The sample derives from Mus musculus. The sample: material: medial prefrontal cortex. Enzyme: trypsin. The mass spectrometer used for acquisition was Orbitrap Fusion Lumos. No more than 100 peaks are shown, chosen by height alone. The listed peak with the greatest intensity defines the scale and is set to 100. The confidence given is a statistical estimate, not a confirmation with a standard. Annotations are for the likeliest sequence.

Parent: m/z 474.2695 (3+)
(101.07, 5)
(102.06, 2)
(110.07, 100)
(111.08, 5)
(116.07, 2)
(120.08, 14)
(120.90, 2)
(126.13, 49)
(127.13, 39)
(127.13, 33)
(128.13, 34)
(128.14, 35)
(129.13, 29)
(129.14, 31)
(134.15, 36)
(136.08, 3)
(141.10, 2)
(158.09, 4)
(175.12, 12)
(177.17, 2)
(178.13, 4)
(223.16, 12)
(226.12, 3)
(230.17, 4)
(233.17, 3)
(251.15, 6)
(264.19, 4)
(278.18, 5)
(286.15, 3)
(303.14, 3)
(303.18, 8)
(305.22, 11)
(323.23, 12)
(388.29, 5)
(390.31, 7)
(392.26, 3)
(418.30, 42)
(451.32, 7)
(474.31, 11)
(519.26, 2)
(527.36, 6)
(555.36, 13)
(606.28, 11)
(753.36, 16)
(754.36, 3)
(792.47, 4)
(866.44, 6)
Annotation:
175.12 → y1
303.18 → y2
519.26 → y4
606.28 → y5
753.36 → y6
866.44 → y7
418.30 → b1
555.36 → b2
278.18 → b2++
158.09 → y1-NH3
286.15 → y2-NH3
390.31 → a1
527.36 → a2
223.16 → int. HL-CO
251.15 → int. HL
101.07 → imm. Q
102.06 → imm. E
110.07 → imm. H
120.08 → imm. F
305.22 → tag ion
126.13 → reporter ion
127.13 → reporter ion
127.13 → reporter ion
128.13 → reporter ion
128.14 → reporter ion
129.13 → reporter ion
129.14 → reporter ion
134.15 → reporter ion
111.08 → imm. H iso1
754.36 → y6 iso1
Assignment: (+304.21)-LHLFSSEQR
Certainty: 0.99
Modified residues: a TMTpro tag on the N-terminus | Molecular formula: C57[13C]7H102N16[15N]2O18 | Calculated mass: 1419.7795 Da | Mass error: +5.0 ppm | Bond coverage: 7 of 8 | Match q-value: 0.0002 | Protein match: DnaJ heat shock protein family (Hsp40) member C13 (Dnajc13, D4AFX7) | Species: Mus musculus | Residues whose order the peaks leave open: S6-E7